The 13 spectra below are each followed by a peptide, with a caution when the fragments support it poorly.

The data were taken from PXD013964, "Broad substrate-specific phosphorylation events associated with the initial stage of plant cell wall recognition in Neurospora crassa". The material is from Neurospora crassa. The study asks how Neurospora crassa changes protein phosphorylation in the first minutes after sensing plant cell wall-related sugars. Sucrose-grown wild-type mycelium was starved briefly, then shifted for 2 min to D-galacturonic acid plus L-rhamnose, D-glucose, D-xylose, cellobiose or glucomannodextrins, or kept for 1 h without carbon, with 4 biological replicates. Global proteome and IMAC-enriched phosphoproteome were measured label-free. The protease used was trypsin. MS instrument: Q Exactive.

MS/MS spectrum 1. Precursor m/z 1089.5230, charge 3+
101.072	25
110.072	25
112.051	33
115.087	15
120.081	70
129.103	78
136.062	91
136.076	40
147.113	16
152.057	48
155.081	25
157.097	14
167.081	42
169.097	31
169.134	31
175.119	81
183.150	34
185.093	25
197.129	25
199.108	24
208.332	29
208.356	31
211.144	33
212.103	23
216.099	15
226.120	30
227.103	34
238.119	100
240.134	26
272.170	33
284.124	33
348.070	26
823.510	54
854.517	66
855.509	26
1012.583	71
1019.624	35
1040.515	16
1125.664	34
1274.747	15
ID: SPAM(+15.99)SSLTPAHS(+79.97)PGSFSNSTVIGTPTSAPILR with an M+2 precursor
How sure: unlikely
Competing matches: SPAM(+15.99)SSLT(+79.97)PAHSPGSFSNSTVIGTPTSAPILR with an M+2 precursor - unlikely; S(+79.97)PAM(+15.99)SSLTPAHSPGSFSNSTVIGTPTSAPILR with an M+2 precursor - unlikely; SPAM(+15.99)SS(+79.97)LTPAHSPGSFSNSTVIGTPTSAPILR with an M+2 precursor - unlikely
Peak annotations for the first candidate: {"110.072": "immonium H", "120.081": "immonium F", "157.097": "a2", "167.081": "b2-H2O", "175.119": "y1", "185.093": "b2", "238.119": "b3-H2O", "854.517": "y8", "1012.583": "y10", "1125.664": "y11"}

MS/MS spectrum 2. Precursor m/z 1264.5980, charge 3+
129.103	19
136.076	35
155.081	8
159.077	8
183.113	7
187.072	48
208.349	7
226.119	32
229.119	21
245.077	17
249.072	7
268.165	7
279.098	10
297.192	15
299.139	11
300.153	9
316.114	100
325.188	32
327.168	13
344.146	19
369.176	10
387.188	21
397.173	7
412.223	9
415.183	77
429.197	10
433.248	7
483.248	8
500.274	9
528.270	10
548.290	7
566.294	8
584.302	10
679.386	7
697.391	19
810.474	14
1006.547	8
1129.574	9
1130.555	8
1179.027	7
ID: not identified

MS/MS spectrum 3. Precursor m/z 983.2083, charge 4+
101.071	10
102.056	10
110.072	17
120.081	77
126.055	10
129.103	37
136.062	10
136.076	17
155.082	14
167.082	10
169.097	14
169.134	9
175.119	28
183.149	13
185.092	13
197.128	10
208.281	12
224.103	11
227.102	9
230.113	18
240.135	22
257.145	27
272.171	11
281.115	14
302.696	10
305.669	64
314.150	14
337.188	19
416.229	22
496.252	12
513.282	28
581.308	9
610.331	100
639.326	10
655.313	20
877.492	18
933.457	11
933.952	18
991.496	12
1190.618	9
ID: EKT(+79.97)PPPEDAAVNPLHQTLAYDATTPFS(+79.97)PGLPPPSGR with an M+1 precursor
How sure: possible
Competing matches: EKTPPPEDAAVNPLHQTLAYDATT(+79.97)PFS(+79.97)PGLPPPSGR with an M+1 precursor - unlikely
Peak annotations for the first candidate: {"101.071": "immonium Q", "102.056": "a1", "110.072": "immonium H", "120.081": "immonium F", "136.076": "immonium Y", "155.082": "internal-PG", "167.082": "internal-PS-H2O", "175.119": "y1", "185.092": "internal-PS", "227.102": "internal-PE", "230.113": "internal-QT", "240.135": "b2-H2O", "257.145": "y5^2+", "305.669": "y6^2+", "416.229": "y4", "496.252": "y5-NH3", "513.282": "y5", "610.331": "y6", "877.492": "y9", "1190.618": "y12-H3PO4"}

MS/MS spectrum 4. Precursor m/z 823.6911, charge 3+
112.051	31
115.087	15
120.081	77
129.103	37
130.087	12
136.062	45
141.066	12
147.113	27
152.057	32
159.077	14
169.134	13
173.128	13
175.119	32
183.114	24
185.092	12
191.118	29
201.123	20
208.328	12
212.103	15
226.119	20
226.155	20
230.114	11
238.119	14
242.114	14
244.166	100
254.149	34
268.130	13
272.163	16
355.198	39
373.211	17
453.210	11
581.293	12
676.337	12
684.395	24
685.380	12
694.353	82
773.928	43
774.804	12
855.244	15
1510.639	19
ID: LSAASTAT(+79.97)PSAVAS(+79.97)ATAS(+79.97)PTLEPK
How sure: unlikely
Competing matches: LSAASTATPSAVAS(+79.97)AT(+79.97)AS(+79.97)PTLEPK - unlikely; LSAASTATPS(+79.97)AVAS(+79.97)ATAS(+79.97)PTLEPK - unlikely; LSAASTAT(+79.97)PSAVASAT(+79.97)AS(+79.97)PTLEPK - unlikely
Peak annotations for the first candidate: {"129.103": "y1-H2O", "130.087": "y1-NH3", "147.113": "y1", "173.128": "a2", "183.114": "b2-H2O", "201.123": "b2", "212.103": "internal-SAA-H2O", "226.155": "y2-H2O", "230.114": "internal-SAA", "244.166": "y2", "254.149": "b3-H2O", "272.163": "b3", "355.198": "y3-H2O", "373.211": "y3", "453.210": "y8-NH3^2+", "684.395": "y6"}

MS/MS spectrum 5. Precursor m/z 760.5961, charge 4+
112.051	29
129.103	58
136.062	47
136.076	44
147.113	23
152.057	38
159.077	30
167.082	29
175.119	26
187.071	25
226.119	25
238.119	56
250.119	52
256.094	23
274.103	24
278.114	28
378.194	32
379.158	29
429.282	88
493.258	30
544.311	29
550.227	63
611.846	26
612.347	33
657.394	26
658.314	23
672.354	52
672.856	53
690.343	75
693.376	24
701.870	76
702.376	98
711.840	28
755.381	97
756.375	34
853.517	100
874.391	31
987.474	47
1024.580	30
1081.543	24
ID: TGSPAVT(+79.97)PGPGHNLSAAS(+79.97)PPPQTPGGSQGPR with an M+2 precursor
How sure: unlikely
Competing matches: TGS(+79.97)PAVTPGPGHNLSAAS(+79.97)PPPQTPGGSQGPR with an M+2 precursor - unlikely; TGS(+79.97)PAVT(+79.97)PGPGHNLSAASPPPQTPGGSQGPR with an M+2 precursor - unlikely; TGSPAVTPGPGHNLS(+79.97)AAS(+79.97)PPPQTPGGSQGPR with an M+2 precursor - unlikely
Peak annotations for the first candidate: {"159.077": "b2", "175.119": "y1", "378.194": "y8^2+", "755.381": "y8", "1081.543": "y11"}

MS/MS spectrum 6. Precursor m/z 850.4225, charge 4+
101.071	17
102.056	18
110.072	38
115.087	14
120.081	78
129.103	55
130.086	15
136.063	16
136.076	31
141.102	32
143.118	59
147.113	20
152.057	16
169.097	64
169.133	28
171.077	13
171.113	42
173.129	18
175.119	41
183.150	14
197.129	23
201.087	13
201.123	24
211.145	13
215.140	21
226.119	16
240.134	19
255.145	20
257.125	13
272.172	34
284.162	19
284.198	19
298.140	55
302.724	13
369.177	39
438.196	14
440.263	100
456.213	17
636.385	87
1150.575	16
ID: GIITDDAFDSITSLLPAEASLSSTSST(+79.97)PVPAPR with an M+2 precursor
How sure: unlikely
Competing matches: GIITDDAFDSITSLLPAEASLSSTS(+79.97)STPVPAPR with an M+2 precursor - unlikely; GIITDDAFDSITSLLPAEASLSSTSS(+79.97)TPVPAPR with an M+2 precursor - unlikely; GIITDDAFDSITSLLPAEASLS(+79.97)STSSTPVPAPR with an M+2 precursor - unlikely
Peak annotations for the first candidate: {"102.056": "immonium E", "120.081": "immonium F", "143.118": "a2", "171.113": "b2", "175.119": "y1", "255.145": "y2-NH3", "272.172": "y2", "284.198": "b3", "298.140": "internal-PAE", "369.177": "internal-PAEA", "440.263": "y4", "456.213": "internal-PAEAS", "636.385": "y6"}

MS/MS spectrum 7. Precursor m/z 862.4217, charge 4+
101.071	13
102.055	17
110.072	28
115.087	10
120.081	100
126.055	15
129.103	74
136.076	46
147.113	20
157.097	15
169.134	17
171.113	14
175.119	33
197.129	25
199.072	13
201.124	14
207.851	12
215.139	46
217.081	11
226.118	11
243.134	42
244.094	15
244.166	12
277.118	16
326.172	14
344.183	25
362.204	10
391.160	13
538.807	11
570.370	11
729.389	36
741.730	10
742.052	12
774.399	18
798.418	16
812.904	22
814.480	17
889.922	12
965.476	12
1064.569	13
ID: LETMFENYPPPEEIKSPVATFKS(+79.97)PQAAAGSK with an M+2 precursor
How sure: possible
Competing matches: LETMFENYPPPEEIKS(+79.97)PVATFKSPQAAAGSK with an M+2 precursor - unlikely
Peak annotations for the first candidate: {"101.071": "immonium Q", "102.055": "immonium E", "120.081": "immonium F", "129.103": "y1-H2O", "136.076": "immonium Y", "147.113": "y1", "169.134": "internal-PV-CO", "171.113": "internal-VA", "197.129": "internal-PV", "215.139": "a2", "226.118": "internal-PQ", "243.134": "b2", "244.094": "internal-EN", "277.118": "internal-FE", "326.172": "b3-H2O", "344.183": "b3", "362.204": "y4", "391.160": "internal-FEN", "729.389": "y8", "798.418": "y9-H3PO4"}

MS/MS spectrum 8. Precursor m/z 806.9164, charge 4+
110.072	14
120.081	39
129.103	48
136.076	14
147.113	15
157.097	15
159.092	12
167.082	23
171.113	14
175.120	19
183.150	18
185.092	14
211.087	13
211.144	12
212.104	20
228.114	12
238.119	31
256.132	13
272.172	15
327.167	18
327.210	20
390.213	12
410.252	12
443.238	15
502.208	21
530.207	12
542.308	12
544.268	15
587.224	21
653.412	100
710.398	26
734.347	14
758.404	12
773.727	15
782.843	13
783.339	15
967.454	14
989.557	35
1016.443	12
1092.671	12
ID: VAT(+79.97)PNISALPLSPGSPGIVTAIPLS(+79.97)PAVGNPR with an M+1 precursor
How sure: unlikely
Competing matches: VATPNISALPLS(+79.97)PGSPGIVTAIPLS(+79.97)PAVGNPR with an M+1 precursor - unlikely; VATPNISALPLSPGS(+79.97)PGIVTAIPLS(+79.97)PAVGNPR with an M+1 precursor - unlikely; VATPNIS(+79.97)ALPLSPGSPGIVTAIPLS(+79.97)PAVGNPR with an M+1 precursor - unlikely
Peak annotations for the first candidate: {"171.113": "b2", "175.120": "y1", "272.172": "y2", "390.213": "y8-H3PO4^2+", "443.238": "y4", "542.308": "y5", "544.268": "y10^2+", "710.398": "y7", "989.557": "y10-H3PO4"}

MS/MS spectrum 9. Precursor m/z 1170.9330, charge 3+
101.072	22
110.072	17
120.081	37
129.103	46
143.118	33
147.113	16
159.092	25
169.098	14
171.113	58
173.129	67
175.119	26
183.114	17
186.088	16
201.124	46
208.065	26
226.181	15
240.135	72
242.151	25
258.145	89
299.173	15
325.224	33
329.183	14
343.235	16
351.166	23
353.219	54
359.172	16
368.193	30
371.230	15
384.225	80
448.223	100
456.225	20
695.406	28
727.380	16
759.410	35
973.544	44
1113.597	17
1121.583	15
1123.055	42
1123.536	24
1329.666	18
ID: GLSIQPPFNSLASSLVSEPSS(+79.97)PSFIKPTIPGM(+15.99)K with an M+1 precursor
How sure: unlikely
Competing matches: GLSIQPPFNSLASSLVSEPSSPS(+79.97)FIKPTIPGM(+15.99)K with an M+1 precursor - unlikely; GLSIQPPFNSLASSLVSEPS(+79.97)SPSFIKPTIPGM(+15.99)K with an M+1 precursor - unlikely; GLSIQPPFNSLASSLVS(+79.97)EPSSPSFIKPTIPGM(+15.99)K with an M+1 precursor - unlikely
Peak annotations for the first candidate: {"101.072": "immonium Q", "120.081": "immonium F", "129.103": "y1-H2O", "143.118": "a2", "147.113": "y1", "171.113": "b2", "173.129": "internal-LS-CO", "183.114": "internal-LS-H2O", "201.124": "internal-LS", "240.135": "b3-H2O", "242.151": "internal-IQ", "258.145": "b3", "329.183": "internal-SIQ", "343.235": "a4", "351.166": "y3", "353.219": "b4-H2O", "359.172": "internal-PFN", "371.230": "b4", "384.225": "y4-CH4SO", "448.223": "y4", "456.225": "internal-PPFN", "695.406": "y7-CH4SO", "759.410": "y7"}

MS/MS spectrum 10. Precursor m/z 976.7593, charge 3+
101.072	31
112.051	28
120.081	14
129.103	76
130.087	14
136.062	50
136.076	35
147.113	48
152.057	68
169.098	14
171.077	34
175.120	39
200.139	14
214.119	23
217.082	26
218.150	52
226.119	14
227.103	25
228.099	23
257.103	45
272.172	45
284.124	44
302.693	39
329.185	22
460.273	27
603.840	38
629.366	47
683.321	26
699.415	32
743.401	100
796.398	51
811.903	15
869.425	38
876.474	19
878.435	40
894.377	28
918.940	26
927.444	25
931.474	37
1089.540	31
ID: TAS(+79.97)RDTS(+79.97)ILGSTSGQDTGTSTPADLEAK with an M+1 precursor
How sure: unlikely
Competing matches: TASRDT(+79.97)S(+79.97)ILGSTSGQDTGTSTPADLEAK with an M+1 precursor - unlikely; T(+79.97)ASRDTS(+79.97)ILGSTSGQDTGTSTPADLEAK with an M+1 precursor - unlikely; T(+79.97)AS(+79.97)RDTSILGSTSGQDTGTSTPADLEAK with an M+1 precursor - unlikely
Peak annotations for the first candidate: {"101.072": "immonium Q", "129.103": "y1-H2O", "130.087": "y1-NH3", "147.113": "y1", "200.139": "y2-H2O", "218.150": "y2", "284.124": "internal-PAD", "329.185": "y3-H2O", "460.273": "y4", "743.401": "y7", "894.377": "b8-H3PO4", "931.474": "y9", "1089.540": "y11"}

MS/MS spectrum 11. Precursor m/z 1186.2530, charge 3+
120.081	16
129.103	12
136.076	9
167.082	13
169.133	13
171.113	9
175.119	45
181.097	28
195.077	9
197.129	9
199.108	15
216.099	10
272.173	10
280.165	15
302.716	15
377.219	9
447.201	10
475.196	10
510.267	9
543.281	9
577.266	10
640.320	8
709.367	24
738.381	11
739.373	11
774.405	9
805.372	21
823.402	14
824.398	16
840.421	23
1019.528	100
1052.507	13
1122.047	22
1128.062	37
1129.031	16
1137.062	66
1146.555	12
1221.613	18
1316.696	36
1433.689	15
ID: TTSSLANVSVPS(+79.97)PLPTYSQLDPTVPVNGGYASVR with an M+2 precursor
How sure: unlikely
Competing matches: TTSSLANVS(+79.97)VPSPLPTYSQLDPTVPVNGGYASVR with an M+2 precursor - unlikely; TTSSLANVSVPSPLPTY(+79.97)SQLDPTVPVNGGYASVR with an M+2 precursor - unlikely
Peak annotations for the first candidate: {"136.076": "immonium Y", "175.119": "y1", "475.196": "internal-PS(+79.97)PL", "510.267": "y10^2+", "543.281": "b6-H2O", "577.266": "internal-PTYSQ", "709.367": "y7", "774.405": "b8", "823.402": "y8", "824.398": "y8 iso1", "1019.528": "y10", "1316.696": "y13"}

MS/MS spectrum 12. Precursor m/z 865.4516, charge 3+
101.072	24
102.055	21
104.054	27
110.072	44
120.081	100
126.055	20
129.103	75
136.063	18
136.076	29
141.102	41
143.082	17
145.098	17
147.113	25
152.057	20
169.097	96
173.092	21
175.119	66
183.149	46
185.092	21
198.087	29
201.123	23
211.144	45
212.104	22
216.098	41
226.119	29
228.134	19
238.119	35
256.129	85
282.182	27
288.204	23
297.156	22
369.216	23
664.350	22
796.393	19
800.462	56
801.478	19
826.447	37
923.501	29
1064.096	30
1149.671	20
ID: IPASPAISTSALYSPRT(+79.97)PLSAASVR with an M+1 precursor
How sure: unlikely
Competing matches: IPASPAISTSALYS(+79.97)PRTPLSAASVR with an M+1 precursor - unlikely; IPASPAIS(+79.97)TSALYSPRTPLSAASVR with an M+1 precursor - unlikely; IPASPAISTS(+79.97)ALYSPRTPLSAASVR with an M+1 precursor - unlikely
Peak annotations for the first candidate: {"136.076": "immonium Y", "175.119": "y1", "183.149": "a2", "211.144": "b2", "238.119": "internal-PAS-H2O", "256.129": "internal-PAS", "282.182": "b3", "369.216": "b4", "800.462": "y8", "923.501": "y18-H3PO4^2+"}

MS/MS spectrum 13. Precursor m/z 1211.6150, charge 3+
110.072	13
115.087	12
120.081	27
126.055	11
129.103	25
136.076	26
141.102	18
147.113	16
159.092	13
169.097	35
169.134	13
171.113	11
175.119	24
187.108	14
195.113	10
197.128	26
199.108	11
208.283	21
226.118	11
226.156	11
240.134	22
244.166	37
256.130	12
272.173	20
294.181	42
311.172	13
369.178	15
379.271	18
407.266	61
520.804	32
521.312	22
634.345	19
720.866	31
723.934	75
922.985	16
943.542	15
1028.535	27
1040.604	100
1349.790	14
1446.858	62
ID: YS(+79.97)PAPPASRPTSSGYTPTTSVPPVLPPVLPHQPR with an M+1 precursor
How sure: unlikely
Competing matches: YSPAPPASRPTSSGYT(+79.97)PTTSVPPVLPPVLPHQPR with an M+1 precursor - unlikely; YSPAPPAS(+79.97)RPTSSGYTPTTSVPPVLPPVLPHQPR with an M+1 precursor - unlikely
Peak annotations for the first candidate: {"110.072": "immonium H", "136.076": "immonium Y", "175.119": "y1", "256.130": "internal-PAS", "272.173": "y2", "294.181": "internal-VPP", "407.266": "internal-PPVL", "520.804": "y9^2+", "634.345": "y5", "723.934": "y13^2+", "943.542": "y8", "1040.604": "y9", "1349.790": "y12", "1446.858": "y13"}